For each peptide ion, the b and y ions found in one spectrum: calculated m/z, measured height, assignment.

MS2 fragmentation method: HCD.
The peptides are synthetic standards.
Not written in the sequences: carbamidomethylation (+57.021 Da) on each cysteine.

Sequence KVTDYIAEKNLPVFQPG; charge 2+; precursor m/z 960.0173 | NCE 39
173.092 100 y2
228.171 13 b2
301.151 2 y3
329.218 10 b3
444.245 20 b4
581.809 2 b10²⁺
607.309 12 b5
638.351 2 b11²⁺
644.340 4 y6
720.393 19 b6
791.430 12 b7
920.472 13 b8
1048.567 8 b9
1162.610 4 b10
1275.694 7 b11

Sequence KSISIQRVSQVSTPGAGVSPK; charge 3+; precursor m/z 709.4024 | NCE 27
147.113 9 y1
216.134 12 b2
244.166 26 y2
331.198 12 y3
356.703 15 y8²⁺
456.785 6 b8²⁺
564.330 12 b10²⁺
613.864 19 b11²⁺
657.380 15 b12²⁺
657.393 15 b6
707.904 30 b13²⁺
712.399 50 y8
799.436 23 y16²⁺
898.505 14 b18²⁺
899.495 55 y18²⁺
900.479 39 y10
942.021 15 b19²⁺
956.037 33 y19²⁺
990.547 6 b20²⁺
999.547 100 y11
999.553 100 y20²⁺
1313.754 7 b12
1414.801 9 b13

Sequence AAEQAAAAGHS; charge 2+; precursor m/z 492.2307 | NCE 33
106.050 5 y1
143.081 91 b2
221.606 1 y5²⁺
243.109 50 y2
257.124 4 y6²⁺
272.124 28 b3
292.643 3 y7²⁺
300.130 54 y3
356.672 5 y8²⁺
371.167 69 y4
400.183 18 b4
421.194 2 y9²⁺
442.204 76 y5
456.712 1 y10²⁺
471.220 15 b5
513.242 90 y6
542.257 5 b6
584.279 100 y7
613.294 2 b7
712.337 24 y8
841.380 17 y9
912.417 2 y10

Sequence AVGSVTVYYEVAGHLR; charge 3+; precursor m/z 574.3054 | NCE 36
171.113 35 b2
175.119 21 y1
228.134 8 b3
288.203 6 y2
315.166 2 b4
425.262 6 y3
472.751 2 y8²⁺
482.283 29 y4
553.320 47 y5
652.389 41 y6
654.341 3 y11²⁺
777.414 2 b8
781.432 54 y7
944.495 75 y8
1107.558 100 y9
1206.627 21 y10
1307.674 14 y11

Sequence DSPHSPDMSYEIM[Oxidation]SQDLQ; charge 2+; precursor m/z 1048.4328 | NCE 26
147.076 76 y1
260.160 53 y2
375.187 19 y3
437.178 12 b4
503.246 14 y4
524.210 45 b5
590.278 34 y5
623.738 13 b11²⁺
680.280 17 b12²⁺
736.290 15 b7
737.313 27 y6
753.797 32 b13²⁺
797.313 12 b14²⁺
850.398 19 y7
861.343 12 b15²⁺
867.330 35 b8
918.856 100 b16²⁺
947.403 28 y16²⁺
954.362 19 b9
979.440 6 y8
1117.426 26 b10
1246.468 52 b11
1359.552 62 b12
1360.576 13 y11
1506.588 17 b13

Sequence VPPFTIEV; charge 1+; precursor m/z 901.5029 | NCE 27
197.128 20 b2
247.129 2 y2
294.181 6 b3
441.250 14 b4
542.297 16 b5
655.381 40 b6
705.382 15 y6
784.424 35 b7
802.435 100 y7

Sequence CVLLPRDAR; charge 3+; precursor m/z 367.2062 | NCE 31
175.119 16 y1
246.156 100 y2
260.106 6 b2
307.672 34 y5²⁺
361.183 5 y3
364.214 26 y6²⁺
373.190 1 b3
420.756 74 y7²⁺
470.290 22 y8²⁺
614.337 9 y5

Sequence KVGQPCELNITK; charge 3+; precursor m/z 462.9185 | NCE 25
147.113 9 y1
207.129 1 b4²⁺
228.171 6 b2
238.147 1 y4²⁺
248.160 20 y2
255.655 10 b5²⁺
285.192 2 b3
294.689 4 y5²⁺
335.671 3 b6²⁺
359.211 1 y6²⁺
361.245 8 y3
400.192 4 b7²⁺
413.251 47 b4
439.226 2 y7²⁺
456.734 2 b8²⁺
475.287 35 y4
487.752 100 y8²⁺
510.303 16 b5
513.755 2 b9²⁺
570.298 1 b10²⁺
588.372 49 y5
620.821 1 b11²⁺
629.827 1 y11²⁺
670.334 7 b6
717.414 58 y6
799.377 10 b7
877.445 10 y7
912.461 1 b8
974.498 5 y8
1026.504 3 b9
1139.588 1 b10